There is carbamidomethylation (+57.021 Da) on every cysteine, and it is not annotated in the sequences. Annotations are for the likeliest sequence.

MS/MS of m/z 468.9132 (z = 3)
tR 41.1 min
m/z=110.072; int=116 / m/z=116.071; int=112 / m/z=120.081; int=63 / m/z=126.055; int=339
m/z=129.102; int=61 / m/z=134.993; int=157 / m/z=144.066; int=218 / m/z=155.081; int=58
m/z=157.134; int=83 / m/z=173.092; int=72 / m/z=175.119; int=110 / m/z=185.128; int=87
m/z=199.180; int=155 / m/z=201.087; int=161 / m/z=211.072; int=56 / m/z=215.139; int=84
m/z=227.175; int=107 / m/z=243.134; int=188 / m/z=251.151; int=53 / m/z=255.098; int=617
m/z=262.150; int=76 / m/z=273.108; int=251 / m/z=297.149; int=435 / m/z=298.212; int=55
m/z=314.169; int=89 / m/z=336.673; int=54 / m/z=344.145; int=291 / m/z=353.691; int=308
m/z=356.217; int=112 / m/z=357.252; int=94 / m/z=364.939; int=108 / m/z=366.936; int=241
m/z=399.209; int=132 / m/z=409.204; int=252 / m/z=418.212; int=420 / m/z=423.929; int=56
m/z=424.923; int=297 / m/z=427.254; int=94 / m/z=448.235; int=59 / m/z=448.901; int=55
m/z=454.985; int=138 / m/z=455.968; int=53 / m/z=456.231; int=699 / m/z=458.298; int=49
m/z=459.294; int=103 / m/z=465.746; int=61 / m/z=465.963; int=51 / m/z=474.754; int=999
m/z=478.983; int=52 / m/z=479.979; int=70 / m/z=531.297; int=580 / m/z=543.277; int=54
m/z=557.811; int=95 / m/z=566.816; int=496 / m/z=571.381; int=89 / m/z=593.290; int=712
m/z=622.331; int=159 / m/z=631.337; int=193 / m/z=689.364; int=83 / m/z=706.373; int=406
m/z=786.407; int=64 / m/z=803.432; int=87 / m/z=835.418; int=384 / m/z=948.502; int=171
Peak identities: immonium H (110.072); a1 (116.071); b1 (144.066); int. AL-CO (157.134); int. EA-CO (173.092); y1 (175.119); int. AL (185.128); int. LL-CO (199.180); int. EA (201.087); int. LE-CO (215.139); int. LL (227.175); int. LE (243.134); int. LH (251.151); b2-H2O (255.098); y2 (262.150); b2 (273.108); y5++ (297.149); int. ALL (298.212); int. EAL (314.169); b3 (344.145); y6++ (353.691); int. LLE (356.217); y3 (399.209); y7-H2O++ (409.204); y7++ (418.212); int. EALL (427.254); y4 (456.231); y8-H2O++ (465.746); y8++ (474.754); y9++ (531.297); y10-H2O++ (557.811); y10++ (566.816); y5 (593.290); y11-H2O++ (622.331); y11++ (631.337); y6 (706.373); y7 (835.418); y8 (948.502)
Top hit: (+42.01)-TEALLELHGHSR
How sure: very high, 99%
Theoretical neutral mass: 1403.7157 Da | Matched intensity: 79% | Bond coverage: 11 of 11 | Protein: Coronin-2B (CORO2B, Q9UQ03) | Location: 127-138 | Order not shown by the fragments: none

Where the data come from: Taxon: Homo sapiens. Precursor fragmentation: HCD.